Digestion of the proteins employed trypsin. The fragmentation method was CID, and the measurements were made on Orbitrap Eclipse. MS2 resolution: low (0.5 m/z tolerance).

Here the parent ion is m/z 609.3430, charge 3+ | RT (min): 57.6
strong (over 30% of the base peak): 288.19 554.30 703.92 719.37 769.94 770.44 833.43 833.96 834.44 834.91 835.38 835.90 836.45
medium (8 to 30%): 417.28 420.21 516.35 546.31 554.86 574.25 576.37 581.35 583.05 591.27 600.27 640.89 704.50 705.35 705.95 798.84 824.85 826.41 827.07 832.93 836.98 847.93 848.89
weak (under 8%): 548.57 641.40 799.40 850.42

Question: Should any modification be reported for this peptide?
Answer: Yes, it carries a TMTpro tag on the N-terminus and a TMTpro tag on K5.

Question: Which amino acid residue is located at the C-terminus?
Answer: The residue is arginine (R).

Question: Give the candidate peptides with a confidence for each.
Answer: [TMTpro]-DLADK[TMTpro]EEELR
Confidence: 0.99

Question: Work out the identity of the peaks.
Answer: y2 at 288.19; y3 at 417.28; b1 at 420.21; y4 at 546.31; y6^2+ at 554.30; b5^2+ or a3 at 576.37; b6^2+ at 640.89; y9^2+ at 703.92; b7^2+ at 705.35; b4 at 719.37; b8^2+ at 769.94; b9^2+ at 826.41